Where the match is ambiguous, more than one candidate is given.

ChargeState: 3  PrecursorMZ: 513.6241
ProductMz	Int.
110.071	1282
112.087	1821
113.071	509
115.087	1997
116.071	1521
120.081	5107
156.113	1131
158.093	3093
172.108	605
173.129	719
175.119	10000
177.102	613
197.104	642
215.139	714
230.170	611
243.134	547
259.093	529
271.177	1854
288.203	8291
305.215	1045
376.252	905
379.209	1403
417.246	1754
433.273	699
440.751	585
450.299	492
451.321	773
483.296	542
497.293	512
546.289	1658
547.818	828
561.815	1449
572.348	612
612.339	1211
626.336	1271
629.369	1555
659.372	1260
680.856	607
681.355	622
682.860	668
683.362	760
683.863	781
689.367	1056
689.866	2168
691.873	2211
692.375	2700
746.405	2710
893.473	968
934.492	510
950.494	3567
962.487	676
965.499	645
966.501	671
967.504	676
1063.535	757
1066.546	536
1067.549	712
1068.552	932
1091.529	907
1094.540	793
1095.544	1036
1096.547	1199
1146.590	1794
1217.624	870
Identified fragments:
175.119 → y1
288.203 → y2
417.246 → y3
546.289 → y4
659.372 → y5
746.405 → y6
893.473 → y7
950.494 → y8
376.252 → b1
433.273 → b2
440.751 → b6(2+)
497.293 → b7(2+)
561.815 → b8(2+)
626.336 → b9(2+)
158.093 → y1-NH3
271.177 → y2-NH3
1146.590 → y10-NH3
572.348 → b3-NH3
629.369 → b4-NH3
215.139 → LE-CO internal
243.134 → LE internal
259.093 → EE internal
112.087 → immonium R-NH3
120.081 → immonium F
305.215 → cleaved tag
Suggested sequence: [TMTpro]-AGRGFSLEELR (99%)
Modified residues: a TMTpro tag on the N-terminus | Elemental formula: C61[13C]7H112N18[15N]2O20 | Mass error: -2.1 ppm | Explained intensity: 59% | Backbone bonds with an ion: 10 of 10 | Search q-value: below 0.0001 | From protein: Large ribosomal subunit protein eL13 (RPL13, P26373) | Taxon: Homo sapiens | Measured neutral mass: 1537.850 Da | Order not fixed by the main ion series: none

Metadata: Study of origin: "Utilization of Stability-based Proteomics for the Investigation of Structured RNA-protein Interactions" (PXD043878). Source species: Homo sapiens. Recorded for this sample: strain: LNCaP; material: nuclear lysate. Peptides were generated by digestion with trypsin. Fragmentation by HCD; spectra measured on Orbitrap Exploris 480.